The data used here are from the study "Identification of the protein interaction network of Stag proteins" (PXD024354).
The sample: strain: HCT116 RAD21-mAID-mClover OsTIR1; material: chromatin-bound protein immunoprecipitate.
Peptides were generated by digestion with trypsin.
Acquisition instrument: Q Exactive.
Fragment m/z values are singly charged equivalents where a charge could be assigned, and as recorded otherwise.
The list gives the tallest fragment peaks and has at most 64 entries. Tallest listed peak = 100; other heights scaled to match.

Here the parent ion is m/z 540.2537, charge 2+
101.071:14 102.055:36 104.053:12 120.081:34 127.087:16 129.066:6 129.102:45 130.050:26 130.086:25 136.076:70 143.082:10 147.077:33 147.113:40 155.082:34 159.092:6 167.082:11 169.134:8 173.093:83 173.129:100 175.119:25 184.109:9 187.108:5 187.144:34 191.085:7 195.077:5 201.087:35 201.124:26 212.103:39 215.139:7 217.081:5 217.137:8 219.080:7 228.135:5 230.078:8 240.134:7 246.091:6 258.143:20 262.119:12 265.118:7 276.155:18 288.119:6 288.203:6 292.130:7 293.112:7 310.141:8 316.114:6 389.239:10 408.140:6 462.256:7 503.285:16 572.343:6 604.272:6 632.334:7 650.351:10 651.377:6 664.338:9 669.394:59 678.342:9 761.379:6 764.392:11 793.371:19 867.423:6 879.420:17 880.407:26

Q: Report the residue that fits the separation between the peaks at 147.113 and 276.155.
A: Gap: 129.042 | Match: glutamate (E) | Residue mass: 129.043

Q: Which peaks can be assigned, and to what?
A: 102.055 is E immonium, 120.081 is F immonium, 129.102 is y1-H2O, 130.086 is y1-NH3, 147.113 is y1, 173.093 is a2, 201.087 is b2, 258.143 is y2-H2O, 276.155 is y2, 288.119 is a3, 316.114 is b3, 389.239 is y3, 503.285 is y4, 632.334 is y5-H2O, 650.351 is y5, 764.392 is y6, 879.420 is y7

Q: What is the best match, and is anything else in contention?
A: AEDNFNLEK (prob. 99%)

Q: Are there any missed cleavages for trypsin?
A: It has none.

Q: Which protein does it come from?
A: Protein polybromo-1 (PBRM1, Q86U86), residues 1121 to 1129.